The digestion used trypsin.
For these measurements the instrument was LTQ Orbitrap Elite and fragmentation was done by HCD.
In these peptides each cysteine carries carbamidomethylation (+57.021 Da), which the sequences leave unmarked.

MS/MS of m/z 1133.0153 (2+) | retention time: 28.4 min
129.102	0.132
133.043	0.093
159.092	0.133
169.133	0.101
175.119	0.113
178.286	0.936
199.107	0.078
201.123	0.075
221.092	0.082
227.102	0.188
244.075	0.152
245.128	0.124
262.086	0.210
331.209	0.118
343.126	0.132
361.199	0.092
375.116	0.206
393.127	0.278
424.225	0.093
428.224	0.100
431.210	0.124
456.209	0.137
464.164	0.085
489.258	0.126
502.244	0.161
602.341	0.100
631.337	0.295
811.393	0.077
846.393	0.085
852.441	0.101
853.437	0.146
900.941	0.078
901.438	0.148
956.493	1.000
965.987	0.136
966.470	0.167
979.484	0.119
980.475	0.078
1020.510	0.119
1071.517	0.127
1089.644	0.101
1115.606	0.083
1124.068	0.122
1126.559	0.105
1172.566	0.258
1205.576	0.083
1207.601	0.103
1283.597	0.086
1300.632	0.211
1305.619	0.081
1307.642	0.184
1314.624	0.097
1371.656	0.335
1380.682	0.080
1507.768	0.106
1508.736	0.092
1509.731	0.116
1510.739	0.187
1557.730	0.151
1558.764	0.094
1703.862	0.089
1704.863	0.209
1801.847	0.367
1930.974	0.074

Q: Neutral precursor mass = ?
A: The expression (m/z − 1.00728) × 2 evaluates to 2264.016 Da.

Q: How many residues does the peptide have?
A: A total of 18 residues.

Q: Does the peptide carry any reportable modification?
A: No.

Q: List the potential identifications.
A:
1. CTMAPFWAQTDPQELQWR | 99%

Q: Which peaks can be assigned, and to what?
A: y7 = 956.49; y11 = 1371.66; b3 = 393.13; y9 = 1172.57; y10 = 1300.63; b2 = 262.09; b3-18 = 375.12; int(APFW) = 502.24; b2-18 = 244.08; y14^2 = 901.44; immonium W = 159.09; y8 = 1071.52; y3 = 489.26; int(PF) = 245.13; int(PFW) = 431.21; y1 = 175.12; y4 = 602.34; a1 = 133.04; y2 = 361.20; y10-17 = 1283.60; b4 = 464.16

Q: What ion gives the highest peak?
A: m/z 956.493 is labelled y7, which refers to the last 7 residues (PQELQWR), charge 1+.

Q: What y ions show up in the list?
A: y1, y2, y3, y4, y7, y8, y9, y10, y11 and y14.